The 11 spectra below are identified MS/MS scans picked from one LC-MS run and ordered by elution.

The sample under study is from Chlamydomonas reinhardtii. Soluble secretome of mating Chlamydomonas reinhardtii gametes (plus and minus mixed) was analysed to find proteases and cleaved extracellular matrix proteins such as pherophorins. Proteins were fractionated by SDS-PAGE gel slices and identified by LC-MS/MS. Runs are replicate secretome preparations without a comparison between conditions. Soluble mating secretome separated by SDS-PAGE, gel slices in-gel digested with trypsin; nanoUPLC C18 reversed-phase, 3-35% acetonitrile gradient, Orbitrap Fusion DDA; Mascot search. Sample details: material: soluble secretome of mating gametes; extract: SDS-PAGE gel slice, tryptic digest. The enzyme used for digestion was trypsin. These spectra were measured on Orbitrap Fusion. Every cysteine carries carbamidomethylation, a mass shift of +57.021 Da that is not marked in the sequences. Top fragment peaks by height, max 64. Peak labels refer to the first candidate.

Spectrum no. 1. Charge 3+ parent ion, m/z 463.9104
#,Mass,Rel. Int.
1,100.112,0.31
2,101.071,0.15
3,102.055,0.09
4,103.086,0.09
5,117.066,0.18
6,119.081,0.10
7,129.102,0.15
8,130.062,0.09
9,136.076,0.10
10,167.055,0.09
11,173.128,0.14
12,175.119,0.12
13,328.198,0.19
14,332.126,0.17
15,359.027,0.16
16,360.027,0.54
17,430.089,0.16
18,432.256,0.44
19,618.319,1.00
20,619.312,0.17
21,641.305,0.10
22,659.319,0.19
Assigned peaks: 175.119 y(1)+ +R, 432.256 y(4)+ +AVS, 618.319 y(6)+ +GE, 328.198 b(3)+ +KAQ, 659.319 b(6)+ +PM(ox)S, 641.305 b(6)-H2O+, 332.126 PM(ox)S internal, 101.071 imm Q, 102.055 imm E
Best match: KAQPM(ox)SLGEAVSR, good
PTMs: oxidation on M5 | Explained intensity: 52% | Protein match: Glycine--tRNA ligase (CHLRE_05g233800v5, A0A2K3DRT1) | Protein's organism: Chlamydomonas reinhardtii

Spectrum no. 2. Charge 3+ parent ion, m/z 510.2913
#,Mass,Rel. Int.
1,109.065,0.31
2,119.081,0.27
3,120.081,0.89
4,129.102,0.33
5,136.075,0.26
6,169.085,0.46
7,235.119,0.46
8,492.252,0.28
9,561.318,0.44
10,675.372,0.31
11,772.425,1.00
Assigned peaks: 675.372 y(6)+, 772.425 y(7)+ +P, 235.119 b(2)+ +HP, 561.318 b(6)+
Best match: HPALAAVPPNATITR, good
PTMs: none | Explained intensity: 44% | Protein match: SPOC domain-containing protein (CHLRE_03g155850v5, A0A2K3DW05) | Protein's organism: Chlamydomonas reinhardtii

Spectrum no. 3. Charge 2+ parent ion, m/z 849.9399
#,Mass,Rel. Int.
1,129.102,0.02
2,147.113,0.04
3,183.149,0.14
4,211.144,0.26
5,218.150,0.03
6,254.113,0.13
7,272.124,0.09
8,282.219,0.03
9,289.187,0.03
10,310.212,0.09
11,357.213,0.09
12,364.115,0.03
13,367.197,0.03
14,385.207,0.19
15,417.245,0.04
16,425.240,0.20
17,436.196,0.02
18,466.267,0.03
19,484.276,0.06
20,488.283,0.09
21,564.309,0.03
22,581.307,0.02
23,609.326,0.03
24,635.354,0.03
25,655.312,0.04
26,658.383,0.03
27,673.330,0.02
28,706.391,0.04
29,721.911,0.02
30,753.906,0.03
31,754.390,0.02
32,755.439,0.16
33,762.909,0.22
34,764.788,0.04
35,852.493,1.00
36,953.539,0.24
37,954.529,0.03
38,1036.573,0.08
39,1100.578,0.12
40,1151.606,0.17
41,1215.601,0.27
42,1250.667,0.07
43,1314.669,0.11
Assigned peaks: 147.113 y(1)+ +K, 218.150 y(2)+ +A, 289.187 y(3)+ +A, 417.245 y(4)+ +Q, 488.283 y(5)+ +A, 658.383 y(7)+ +GL, 755.439 y(8)+ +P, 852.493 y(9)+ +P, 953.539 y(10)+ +T, 1100.578 y(11)+ +M(ox), 1215.601 y(12)+ +D, 1314.669 y(13)+ +V, 762.909 y(15)++ +PL, 272.124 b(3)+ +SSP, 385.207 b(4)+ +L, 484.276 b(5)+ +V, 129.102 y(1)-H2O+, 1036.573 y(11)-CH4SO+, 1151.606 y(12)-CH4SO+, 1250.667 y(13)-CH4SO+, 753.906 y(15)-H2O++, 754.390 y(15)-NH3++, 254.113 b(3)-H2O+, 367.197 b(4)-H2O+, 466.267 b(5)-H2O+, 357.213 a(4)+, 183.149 PL-CO internal, 211.144 PL internal, 310.212 PLV internal, 364.115 DM(ox)T internal, 425.240 PLVD internal, 564.309 PPGLAQ internal
Best match: SSPLVDM(ox)TPPGLAQAAK, firm
PTMs: oxidation on M7 | Explained intensity: 93% | Protein match: Queuine tRNA-ribosyltransferase accessory subunit 2 (CHLRE_10g451000v5, A0A2K3DB64) | Protein's organism: Chlamydomonas reinhardtii

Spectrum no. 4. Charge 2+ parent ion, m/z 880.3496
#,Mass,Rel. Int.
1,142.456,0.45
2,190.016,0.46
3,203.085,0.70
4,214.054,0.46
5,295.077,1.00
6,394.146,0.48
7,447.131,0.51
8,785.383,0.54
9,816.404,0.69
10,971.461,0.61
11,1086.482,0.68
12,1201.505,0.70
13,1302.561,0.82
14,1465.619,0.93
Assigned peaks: 785.383 y(6)+, 971.461 y(8)+ +AD, 1086.482 y(9)+ +D, 1201.505 y(10)+ +D, 1302.561 y(11)+ +T, 1465.619 y(12)+ +Y, 295.077 b(2)+ +M(ox)M(ox)
Best match: M(ox)M(ox)YTDDADFTNTFR, good
PTMs: oxidation on M1 and oxidation on M2 | Explained intensity: 59% | Protein match: Selenoprotein O (CHLRE_16g648900v5, A0A2K3CSS8) | Protein's organism: Chlamydomonas reinhardtii

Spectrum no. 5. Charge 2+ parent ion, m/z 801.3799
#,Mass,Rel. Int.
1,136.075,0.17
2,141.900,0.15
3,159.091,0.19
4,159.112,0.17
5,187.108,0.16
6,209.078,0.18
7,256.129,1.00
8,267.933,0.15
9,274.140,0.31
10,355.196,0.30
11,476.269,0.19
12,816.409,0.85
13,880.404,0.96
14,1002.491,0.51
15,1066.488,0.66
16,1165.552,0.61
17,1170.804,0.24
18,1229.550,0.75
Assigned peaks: 476.269 y(4)+, 880.404 y(8)+, 1066.488 y(9)+ +W, 1229.550 y(10)+ +Y, 187.108 b(2)+ +VS, 274.140 b(3)+ +S, 816.409 y(8)-CH4SO+, 1002.491 y(9)-CH4SO+, 1165.552 y(10)-CH4SO+, 256.129 b(3)-H2O+, 355.196 b(4)-H2O+, 159.112 a(2)+, 136.075 imm Y, 159.091 imm W
Best match: VSSVYWGAEM(ox)SLEK, good
PTMs: oxidation on M10 | Explained intensity: 90%

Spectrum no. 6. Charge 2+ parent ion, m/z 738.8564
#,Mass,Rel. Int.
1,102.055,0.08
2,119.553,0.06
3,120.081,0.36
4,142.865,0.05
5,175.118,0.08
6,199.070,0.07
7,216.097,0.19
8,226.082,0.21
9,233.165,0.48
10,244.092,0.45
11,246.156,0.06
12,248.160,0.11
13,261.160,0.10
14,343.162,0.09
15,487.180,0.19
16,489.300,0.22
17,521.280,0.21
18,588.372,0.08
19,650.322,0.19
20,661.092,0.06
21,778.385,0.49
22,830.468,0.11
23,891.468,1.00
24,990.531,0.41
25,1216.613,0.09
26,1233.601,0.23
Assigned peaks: 175.118 y(1)+ +R, 246.156 y(2)+ +A, 521.280 y(4)+ +FQ, 650.322 y(5)+ +E, 778.385 y(6)+ +Q, 891.468 y(7)+ +L, 990.531 y(8)+ +V, 1233.601 y(10)+ +NE, 244.092 b(2)+ +NE, 487.180 b(4)+ +NE, 226.082 b(2)-H2O+, 216.097 a(2)+, 343.162 NEV internal, 102.055 imm E, 120.081 imm F
Best match: NENEVLQEFQAR, firm
PTMs: none | Explained intensity: 75% | Protein match: Prefoldin subunit 2 (CHLRE_07g342250v5, A0A2K3DKL0) | Protein's organism: Chlamydomonas reinhardtii

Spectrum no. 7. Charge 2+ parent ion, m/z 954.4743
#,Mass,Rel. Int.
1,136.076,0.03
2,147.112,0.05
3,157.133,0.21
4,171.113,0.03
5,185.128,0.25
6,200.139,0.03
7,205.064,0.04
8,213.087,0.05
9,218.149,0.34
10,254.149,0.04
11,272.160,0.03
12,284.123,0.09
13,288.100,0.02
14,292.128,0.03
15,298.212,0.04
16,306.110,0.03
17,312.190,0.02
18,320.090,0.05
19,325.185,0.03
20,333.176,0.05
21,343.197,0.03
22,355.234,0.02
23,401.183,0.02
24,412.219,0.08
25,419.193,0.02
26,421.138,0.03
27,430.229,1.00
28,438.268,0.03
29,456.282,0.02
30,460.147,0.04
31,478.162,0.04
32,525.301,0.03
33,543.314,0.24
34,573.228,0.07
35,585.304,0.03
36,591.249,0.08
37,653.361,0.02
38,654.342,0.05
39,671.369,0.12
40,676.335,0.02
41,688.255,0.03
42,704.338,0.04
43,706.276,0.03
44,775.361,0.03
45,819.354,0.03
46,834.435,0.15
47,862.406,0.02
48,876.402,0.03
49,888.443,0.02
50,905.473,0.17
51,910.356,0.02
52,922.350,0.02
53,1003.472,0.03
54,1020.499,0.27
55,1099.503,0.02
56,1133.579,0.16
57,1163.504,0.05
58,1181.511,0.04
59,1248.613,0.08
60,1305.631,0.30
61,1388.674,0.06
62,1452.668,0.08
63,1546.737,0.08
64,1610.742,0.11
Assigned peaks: 147.112 y(1)+ +K, 218.149 y(2)+ +A, 333.176 y(3)+ +D, 430.229 y(4)+ +P, 543.314 y(5)+ +L, 671.369 y(6)+ +Q, 834.435 y(7)+ +Y, 905.473 y(8)+ +A, 1020.499 y(9)+ +D, 1133.579 y(10)+ +I, 1248.613 y(11)+ +D, 1305.631 y(12)+ +G, 1452.668 y(13)+ +M(ox), 1610.742 y(15)+ +GT, 862.406 y(16)++ +I, 185.128 b(2)+ +AI, 298.212 b(3)+ +I, 355.234 b(4)+ +G, 456.282 b(5)+ +T, 775.361 b(8)+ +M(ox)GD, 888.443 b(9)+ +I, 1003.472 b(10)+ +D, 200.139 y(2)-H2O+, 412.219 y(4)-H2O+, 525.301 y(5)-H2O+, 653.361 y(6)-H2O+, 654.342 y(6)-NH3+, 1388.674 y(13)-CH4SO+, 1546.737 y(15)-CH4SO+, 438.268 b(5)-H2O+, 585.304 b(6)-H2O+, 157.133 a(2)+, 171.113 IG internal, 205.064 M(ox)G internal, 213.087 PD internal, 254.149 IGT-H2O internal, 272.160 IGT internal, 284.123 PDA internal, 288.100 GTM(ox)-H2O internal, 292.128 YQ internal, 306.110 GTM(ox) internal, 320.090 M(ox)GD internal, 419.193 IGTM(ox) internal, 421.138 TM(ox)GD internal, 136.076 imm Y
Best match: AIIGTM(ox)GDIDAYQLPDAK, firm
PTMs: oxidation on M6 | Explained intensity: 88% | Protein match: Peptidase M16C associated domain-containing protein (CHLRE_01g020918v5, A0A2K3E651) | Protein's organism: Chlamydomonas reinhardtii

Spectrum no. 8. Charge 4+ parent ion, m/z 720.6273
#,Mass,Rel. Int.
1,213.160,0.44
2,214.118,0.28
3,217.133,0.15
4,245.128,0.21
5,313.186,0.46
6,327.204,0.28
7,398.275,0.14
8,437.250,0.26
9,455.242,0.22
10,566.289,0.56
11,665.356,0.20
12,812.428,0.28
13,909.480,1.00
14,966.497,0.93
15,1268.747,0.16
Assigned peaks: 437.250 y(3)+ +YVR, 566.289 y(4)+ +E, 665.356 y(5)+ +V, 812.428 y(6)+ +F, 909.480 y(7)+ +P, 455.242 y(7)++, 966.497 y(8)+ +G, 213.160 b(2)+ +VI, 327.204 b(4)+ +GG, 214.118 GGV internal, 217.133 PF-CO internal, 245.128 PF internal, 313.186 GGVV internal
Best match: VIGGVVITM(ox)QRPAGSGPNYGPFVEYVR, good
PTMs: oxidation on M9 | Explained intensity: 95% | Protein match: Uncharacterized protein (CHLRE_02g077850v5, A0A2K3E0A7) | Protein's organism: Chlamydomonas reinhardtii

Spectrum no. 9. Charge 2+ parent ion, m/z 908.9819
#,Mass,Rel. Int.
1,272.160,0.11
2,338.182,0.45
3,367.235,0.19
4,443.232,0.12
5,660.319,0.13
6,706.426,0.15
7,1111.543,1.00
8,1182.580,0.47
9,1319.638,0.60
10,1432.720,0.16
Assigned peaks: 338.182 y(2)+ +YR, 1111.543 y(9)+, 1182.580 y(10)+ +A, 1319.638 y(11)+ +H, 660.319 y(11)++, 1432.720 y(12)+ +I, 272.160 b(3)+ +GIT, 706.426 b(7)+, 367.235 b(4)-H2O+
Best match: GITIIHAPIVFSDDYR, good
PTMs: none | Explained intensity: 96% | Protein match: Isochorismatase-like domain-containing protein (CHLRE_17g706800v5, A8IRB7) | Protein's organism: Chlamydomonas reinhardtii

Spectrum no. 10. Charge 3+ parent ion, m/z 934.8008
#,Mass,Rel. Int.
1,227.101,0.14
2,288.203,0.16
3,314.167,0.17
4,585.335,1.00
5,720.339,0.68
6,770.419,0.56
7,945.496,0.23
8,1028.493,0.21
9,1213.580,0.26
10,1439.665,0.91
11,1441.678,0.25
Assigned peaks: 288.203 y(2)+ +LR, 585.335 y(5)+ +PAE, 770.419 y(7)+ +GQ, 1028.493 y(9)+ +EE, 1213.580 y(12)+ +GGA, 1439.665 y(14)+ +PE, 720.339 y(14)++, 314.167 b(3)+ +LAE, 945.496 b(9)+, 227.101 PE internal
Best match: LAELFSGQVLFSAPEGGAEEGQPAELR, good
PTMs: none | Explained intensity: 94% | Protein match: Activator of Hsp90 ATPase AHSA1-like N-terminal domain-containing protein (CHLRE_08g358539v5, A0A2K3DG66) | Protein's organism: Chlamydomonas reinhardtii

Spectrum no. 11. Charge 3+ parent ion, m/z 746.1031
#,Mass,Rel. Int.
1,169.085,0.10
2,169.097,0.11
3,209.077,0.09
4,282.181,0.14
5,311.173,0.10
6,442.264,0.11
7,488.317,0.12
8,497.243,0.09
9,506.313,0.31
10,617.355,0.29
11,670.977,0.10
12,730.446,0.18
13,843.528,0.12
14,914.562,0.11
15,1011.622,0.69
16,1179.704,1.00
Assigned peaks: 488.317 y(4)+, 617.355 y(5)+ +E, 730.446 y(6)+ +L, 843.528 y(7)+ +L, 914.562 y(8)+ +A, 1011.622 y(9)+ +P, 506.313 y(9)++, 1179.704 y(11)+ +PA, 442.264 b(5)+, 282.181 b(3)-H2O+, 169.097 PA internal
Best match: LSVAAVTASTGVPAPALLELLSR, good
PTMs: none | Explained intensity: 87% | Protein match: SPOC domain-containing protein (CHLRE_03g155850v5, A0A2K3DW05) | Protein's organism: Chlamydomonas reinhardtii